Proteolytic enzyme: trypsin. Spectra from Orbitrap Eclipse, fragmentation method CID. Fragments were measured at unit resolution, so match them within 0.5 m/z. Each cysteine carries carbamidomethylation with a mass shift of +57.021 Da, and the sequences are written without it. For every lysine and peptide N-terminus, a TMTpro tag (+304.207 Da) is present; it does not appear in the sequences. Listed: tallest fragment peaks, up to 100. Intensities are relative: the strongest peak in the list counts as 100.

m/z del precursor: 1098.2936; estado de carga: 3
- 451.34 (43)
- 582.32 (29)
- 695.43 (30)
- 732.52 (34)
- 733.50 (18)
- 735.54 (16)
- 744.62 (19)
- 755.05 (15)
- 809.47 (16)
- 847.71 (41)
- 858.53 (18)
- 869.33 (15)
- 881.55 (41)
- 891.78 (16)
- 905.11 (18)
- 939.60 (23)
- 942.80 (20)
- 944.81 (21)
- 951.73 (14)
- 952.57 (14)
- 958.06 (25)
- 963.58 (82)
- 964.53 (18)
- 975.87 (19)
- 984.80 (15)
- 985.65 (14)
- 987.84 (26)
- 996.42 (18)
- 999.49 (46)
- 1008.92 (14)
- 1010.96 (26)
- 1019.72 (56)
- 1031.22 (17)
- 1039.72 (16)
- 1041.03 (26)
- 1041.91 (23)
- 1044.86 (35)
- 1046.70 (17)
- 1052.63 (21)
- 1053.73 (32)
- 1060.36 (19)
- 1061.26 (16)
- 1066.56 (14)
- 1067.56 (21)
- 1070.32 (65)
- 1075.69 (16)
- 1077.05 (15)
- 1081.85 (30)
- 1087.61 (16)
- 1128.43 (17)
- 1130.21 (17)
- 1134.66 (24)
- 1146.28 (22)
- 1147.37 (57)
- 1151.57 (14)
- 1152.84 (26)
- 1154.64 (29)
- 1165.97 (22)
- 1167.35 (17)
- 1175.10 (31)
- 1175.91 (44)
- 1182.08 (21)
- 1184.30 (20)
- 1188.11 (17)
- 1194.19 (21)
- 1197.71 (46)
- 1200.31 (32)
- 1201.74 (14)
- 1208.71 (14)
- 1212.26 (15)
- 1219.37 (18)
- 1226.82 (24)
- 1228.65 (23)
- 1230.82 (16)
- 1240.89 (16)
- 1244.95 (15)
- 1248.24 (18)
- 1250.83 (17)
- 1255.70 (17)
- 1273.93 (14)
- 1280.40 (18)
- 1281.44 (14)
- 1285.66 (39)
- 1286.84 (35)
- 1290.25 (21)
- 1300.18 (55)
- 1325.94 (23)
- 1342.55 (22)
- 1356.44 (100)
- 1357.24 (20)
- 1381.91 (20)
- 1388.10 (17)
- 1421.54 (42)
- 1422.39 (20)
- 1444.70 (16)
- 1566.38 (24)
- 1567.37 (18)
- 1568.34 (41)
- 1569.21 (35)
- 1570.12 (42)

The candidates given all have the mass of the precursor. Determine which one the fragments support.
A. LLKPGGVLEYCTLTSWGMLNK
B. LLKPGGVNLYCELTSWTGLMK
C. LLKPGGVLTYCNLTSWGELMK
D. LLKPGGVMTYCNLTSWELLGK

Option C. Match counts for b and y ions: 12 for A, 16 for B, 20 for C and 12 for D.

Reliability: confident
Fragment ions: 451.34 -> y1, 582.32 -> y2, 695.43 -> y3, 881.55 -> y5, 1067.56 -> y6, 1154.64 -> y7, 1255.70 -> y8, 1060.36 -> y15²⁺, 1381.91 -> y19²⁺, 1273.93 -> b7, 744.62 -> b9²⁺, 1019.72 -> b13²⁺, 1070.32 -> b14²⁺, 1300.18 -> b18²⁺, 1356.44 -> b19²⁺, 1197.71 -> b16-H2O²⁺